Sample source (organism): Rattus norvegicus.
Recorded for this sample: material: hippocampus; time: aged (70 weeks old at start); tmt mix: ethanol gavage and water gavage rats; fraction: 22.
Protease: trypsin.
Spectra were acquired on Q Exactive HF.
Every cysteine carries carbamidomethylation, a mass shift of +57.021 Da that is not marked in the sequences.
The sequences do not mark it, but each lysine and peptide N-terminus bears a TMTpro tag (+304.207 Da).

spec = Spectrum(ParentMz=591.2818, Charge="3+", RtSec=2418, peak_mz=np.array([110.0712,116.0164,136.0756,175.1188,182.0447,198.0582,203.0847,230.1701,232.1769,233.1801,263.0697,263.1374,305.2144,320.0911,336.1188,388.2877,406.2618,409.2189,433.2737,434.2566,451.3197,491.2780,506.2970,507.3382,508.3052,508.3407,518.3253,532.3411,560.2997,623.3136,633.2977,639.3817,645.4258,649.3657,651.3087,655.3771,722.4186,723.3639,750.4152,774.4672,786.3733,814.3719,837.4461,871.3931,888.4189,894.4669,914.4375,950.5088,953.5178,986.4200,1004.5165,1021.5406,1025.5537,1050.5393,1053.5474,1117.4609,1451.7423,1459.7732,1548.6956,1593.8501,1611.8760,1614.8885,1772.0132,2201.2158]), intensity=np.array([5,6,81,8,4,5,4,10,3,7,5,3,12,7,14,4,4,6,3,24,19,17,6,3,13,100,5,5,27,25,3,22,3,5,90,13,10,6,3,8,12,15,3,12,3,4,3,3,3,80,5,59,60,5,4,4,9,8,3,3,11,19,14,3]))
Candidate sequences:
  EGCYGDMM[Oxidation]GK (prob. 90%)
  EGCYGDM[Oxidation]MGK (prob. 5%)
The fragments leave the site open.
Molecular formula: C61[13C]14H120N14[15N]4O24S3 | Theoretical neutral mass: 1770.8236 Da | Error: -0.0 ppm | Bonds covered: 9 of 9 | Protein match: Versican core protein (Fragments) (Vcan, Q9ERB4) | Position in protein: 215-224
Assignments (best match): 451.3197 -> y1+; 508.3407 -> y2+; 655.3771 -> y3+; 434.2566 -> b1+; 491.2780 -> b2+; 651.3087 -> b3+; 814.3719 -> b4+; 871.3931 -> b5+; 986.4200 -> b6+; 1117.4609 -> b7+; 722.4186 -> y4-CH4SO+; 837.4461 -> y5-CH4SO+; 894.4669 -> y6-CH4SO+; 633.2977 -> b3-H2O+; 406.2618 -> a1+; 623.3136 -> a3+; 786.3733 -> a4+; 336.1188 -> int YGD; 136.0756 -> imm(Y); 305.2144 -> tag ion